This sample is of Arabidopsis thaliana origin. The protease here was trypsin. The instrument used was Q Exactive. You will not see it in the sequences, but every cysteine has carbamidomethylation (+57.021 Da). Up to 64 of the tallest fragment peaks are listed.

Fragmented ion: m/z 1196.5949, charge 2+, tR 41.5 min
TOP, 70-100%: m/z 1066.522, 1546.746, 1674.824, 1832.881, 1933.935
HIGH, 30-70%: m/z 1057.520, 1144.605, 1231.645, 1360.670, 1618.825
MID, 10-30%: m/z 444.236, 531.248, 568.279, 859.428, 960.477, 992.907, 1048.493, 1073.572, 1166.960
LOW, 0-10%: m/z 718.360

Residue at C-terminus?
Arginine (R)

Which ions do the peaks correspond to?
- 531.248: y5
- 859.428: y8 +NTL
- 960.477: y9 +T
- 1073.572: y10 +L
- 1144.605: y11 +A
- 1231.645: y12 +S
- 1360.670: y13 +E
- 1546.746: y14 +W
- 1674.824: y16 +GA
- 1832.881: y18 +GT
- 1933.935: y19 +T
- 1066.522: y21 2+ +PT
- 1057.520: y21-H2O 2+

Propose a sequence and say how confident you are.
LFPTTGTGAWESALTNTLSPGDR
Confidence in the match: high, 99%

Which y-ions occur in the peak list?
y5, y8, y9, y10, y11, y12, y13, y14, y16, y18, y19 and y21.

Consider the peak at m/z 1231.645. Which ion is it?
m/z 1231.645 is y12: the last 12 residues (SALTNTLSPGDR), charge 1+.